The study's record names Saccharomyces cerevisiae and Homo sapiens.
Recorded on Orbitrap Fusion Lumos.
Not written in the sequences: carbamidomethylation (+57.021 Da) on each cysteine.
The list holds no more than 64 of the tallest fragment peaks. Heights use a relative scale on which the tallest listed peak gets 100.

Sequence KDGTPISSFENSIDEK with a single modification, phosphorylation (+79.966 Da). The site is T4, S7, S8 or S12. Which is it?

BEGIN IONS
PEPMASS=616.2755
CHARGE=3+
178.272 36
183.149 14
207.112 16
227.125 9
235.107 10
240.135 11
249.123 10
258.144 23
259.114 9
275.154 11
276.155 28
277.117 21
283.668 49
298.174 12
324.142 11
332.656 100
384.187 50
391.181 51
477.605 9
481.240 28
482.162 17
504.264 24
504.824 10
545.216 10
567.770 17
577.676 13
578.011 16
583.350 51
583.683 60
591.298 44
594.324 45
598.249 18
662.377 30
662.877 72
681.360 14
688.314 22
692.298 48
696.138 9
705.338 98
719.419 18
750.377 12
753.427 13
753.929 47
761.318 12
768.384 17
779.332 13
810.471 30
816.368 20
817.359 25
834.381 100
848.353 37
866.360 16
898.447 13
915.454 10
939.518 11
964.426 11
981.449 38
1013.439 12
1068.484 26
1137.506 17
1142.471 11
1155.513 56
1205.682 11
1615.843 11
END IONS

KDGT(ph)PISSFENSIDEK, with T4 as the site. b4 at 482.162, b6 at 692.298 and y10 at 1155.513 can be explained by T4 but not by S7. ion(s): b6 at 692.298, y9 at 1068.484 and y10 at 1155.513 | fits: T4 | does not fit: S8. Supporting ion data: y6 at 705.338, y7 at 834.381 and y10 at 1155.513. Fit: T4, not S12.

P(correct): 0.99
Ion assignments:
| m/z | ion |
|---|---|
| 207.112 | internal SF-28 |
| 235.107 | internal SF |
| 249.123 | internal FE-28 |
| 258.144 | y2-18 |
| 276.155 | y2 |
| 277.117 | internal FE |
| 298.174 | internal PIS |
| 384.187 | b4-98 |
| 391.181 | y3 |
| 481.240 | b5-98 |
| 482.162 | b4 |
| 504.264 | y4 |
| 591.298 | y5 |
| 594.324 | b6-98 |
| 681.360 | b7-98 |
| 688.314 | y6-17 |
| 692.298 | b6 |
| 705.338 | y6 |
| 761.318 | b7-18 |
| 768.384 | b8-98 |
| 779.332 | b7 |
| 816.368 | y7-18 |
| 817.359 | y7-17 |
| 834.381 | y7 |
| 848.353 | b8-18 |
| 866.360 | b8 |
| 915.454 | b9-98 |
| 964.426 | y8-17 |
| 981.449 | y8 |
| 1013.439 | b9 |
| 1068.484 | y9 |
| 1137.506 | y10-18 |
| 1142.471 | b10 |
| 1155.513 | y10 |